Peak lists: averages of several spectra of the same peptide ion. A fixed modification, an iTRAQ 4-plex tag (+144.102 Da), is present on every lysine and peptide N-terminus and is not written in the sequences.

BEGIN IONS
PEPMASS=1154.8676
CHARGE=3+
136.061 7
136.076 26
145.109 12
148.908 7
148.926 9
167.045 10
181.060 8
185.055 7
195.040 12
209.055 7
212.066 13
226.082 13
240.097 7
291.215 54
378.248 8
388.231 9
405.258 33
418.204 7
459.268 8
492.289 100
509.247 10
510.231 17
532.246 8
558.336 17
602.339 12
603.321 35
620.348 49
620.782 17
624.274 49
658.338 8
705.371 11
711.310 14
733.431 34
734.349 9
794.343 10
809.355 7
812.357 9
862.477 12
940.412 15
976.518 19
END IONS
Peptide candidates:
#1 YSNDSTQSNVNIYNEQNNQENELQSNK, probability 90%
Calculated mass: 3461.5811 Da
Explained intensity: 70%
Backbone bonds with an ion: 12 of 26
Peaks accounted for:
imm Y 136.076
intact tag 145.109
y1 291.215
y2-17 388.231
y2 405.258
y3 492.289
b3 509.247
y4-18 602.339
y4-17 603.321
y4 620.348
b4 624.274
b5 711.310
y5 733.431
b6-18 794.343
b6 812.357
y6 862.477
b7 940.412
y7 976.518

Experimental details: Sampled organism(s): Plasmodium falciparum. Fragmented using HCD.